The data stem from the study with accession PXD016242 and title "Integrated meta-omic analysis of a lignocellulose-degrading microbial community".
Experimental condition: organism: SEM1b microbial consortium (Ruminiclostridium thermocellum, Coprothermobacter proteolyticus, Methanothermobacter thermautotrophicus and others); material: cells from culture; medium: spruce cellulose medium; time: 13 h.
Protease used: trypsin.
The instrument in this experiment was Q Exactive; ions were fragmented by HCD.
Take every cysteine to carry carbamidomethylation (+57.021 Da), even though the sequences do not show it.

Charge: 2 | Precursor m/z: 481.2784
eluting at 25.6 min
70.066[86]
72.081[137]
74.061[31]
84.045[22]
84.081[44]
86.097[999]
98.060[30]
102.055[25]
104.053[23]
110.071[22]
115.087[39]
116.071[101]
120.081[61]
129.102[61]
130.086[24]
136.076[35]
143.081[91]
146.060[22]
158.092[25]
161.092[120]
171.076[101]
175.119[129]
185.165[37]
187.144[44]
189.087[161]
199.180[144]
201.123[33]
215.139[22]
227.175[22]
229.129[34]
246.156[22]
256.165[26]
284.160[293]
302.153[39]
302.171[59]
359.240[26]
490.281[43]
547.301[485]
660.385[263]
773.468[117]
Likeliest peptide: STLIGMIAR
Posterior probability: 90%
Also possible: STLLGMIAR, probability 5%
Mass alone cannot separate the I and L versions.
Bonds covered: 7 of 8 | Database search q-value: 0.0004 | Neutral mass: 960.542 Da
Fragment assignments (best match): 86.10 = imm L/I | 547.30 = y5 | 284.16 = b3-H2O | 660.39 = y6 | 189.09 = b2 | 199.18 = int(LI-CO) | 175.12 = y1 | 161.09 = a2 | 773.47 = y7 | 171.08 = b2-H2O | 302.17 = b3 | 187.14 = int(TL-CO) | 490.28 = y4 | 302.15 = int(IGM) | 229.13 = y2-NH3 | 74.06 = imm T | 359.24 = y3 | 158.09 = y1-NH3 | 104.05 = imm M | 246.16 = y2 | 227.18 = int(LI) | 215.14 = int(TL)